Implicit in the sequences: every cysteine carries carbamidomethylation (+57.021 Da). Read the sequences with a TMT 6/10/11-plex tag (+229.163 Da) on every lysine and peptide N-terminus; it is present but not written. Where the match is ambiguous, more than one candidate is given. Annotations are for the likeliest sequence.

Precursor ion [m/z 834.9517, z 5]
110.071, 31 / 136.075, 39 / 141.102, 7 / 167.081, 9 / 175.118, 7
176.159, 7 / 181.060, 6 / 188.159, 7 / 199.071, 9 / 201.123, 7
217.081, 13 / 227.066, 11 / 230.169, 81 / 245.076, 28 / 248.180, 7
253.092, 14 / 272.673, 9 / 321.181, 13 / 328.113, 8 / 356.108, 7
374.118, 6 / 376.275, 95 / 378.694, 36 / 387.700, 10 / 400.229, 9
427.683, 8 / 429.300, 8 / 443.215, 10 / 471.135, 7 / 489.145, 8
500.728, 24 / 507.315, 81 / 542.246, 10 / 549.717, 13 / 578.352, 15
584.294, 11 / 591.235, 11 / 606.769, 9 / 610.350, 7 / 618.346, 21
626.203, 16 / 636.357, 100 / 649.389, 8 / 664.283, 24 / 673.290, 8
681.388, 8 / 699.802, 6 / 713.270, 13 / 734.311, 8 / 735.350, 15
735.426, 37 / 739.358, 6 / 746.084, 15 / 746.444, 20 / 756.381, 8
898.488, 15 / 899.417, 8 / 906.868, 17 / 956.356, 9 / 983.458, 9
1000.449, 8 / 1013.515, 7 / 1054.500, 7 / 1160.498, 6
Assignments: 376.275 y1; 507.315 y2; 636.357 y3; 735.426 y4; 898.488 y5; 1013.515 y6; 427.683 b5(2+); 549.717 b7(2+); 618.346 y3-18; 321.181 b4-98(2+); 756.381 b5-98; 378.694 b5-98(2+); 443.215 b6-98(2+); 1000.449 b7-98; 500.728 b7-98(2+); 591.235 b8-98(2+); 713.270 b10-98(2+); 199.071 internal-TD-18; 217.081 internal-TD; 227.066 internal-DE-18; 245.076 internal-DE; 253.092 internal-HD; 356.108 internal-DEE-18; 374.118 internal-DEE; 429.300 internal-AK; 489.145 internal-DEED; 610.350 internal-KHD; 681.388 internal-AKHD; 110.071 immonium H; 136.075 immonium Y; 230.169 whole tag
Shortlist:
1. GRES(ph)DEDT(ph)EDAS(ph)ETDLAKHDEEDYVEMK: 50%
2. GRES(ph)DEDT(ph)EDASET(ph)DLAKHDEEDYVEMK: 35%
Same sequence; the site is what is uncertain.
Source protein: Sin3 histone deacetylase corepressor complex component SDS3 (SUDS3, Q9H7L9) | Residues: 42-69

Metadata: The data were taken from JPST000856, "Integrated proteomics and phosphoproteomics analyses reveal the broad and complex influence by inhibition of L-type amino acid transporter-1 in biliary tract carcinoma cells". The sample under study is from Homo sapiens. Sample conditions: strain: KKU-100; material: biliary tract cancer cells; extract: IMAC phosphopeptide enrichment. Proteins were digested with trypsin. Acquisition instrument: Q Exactive.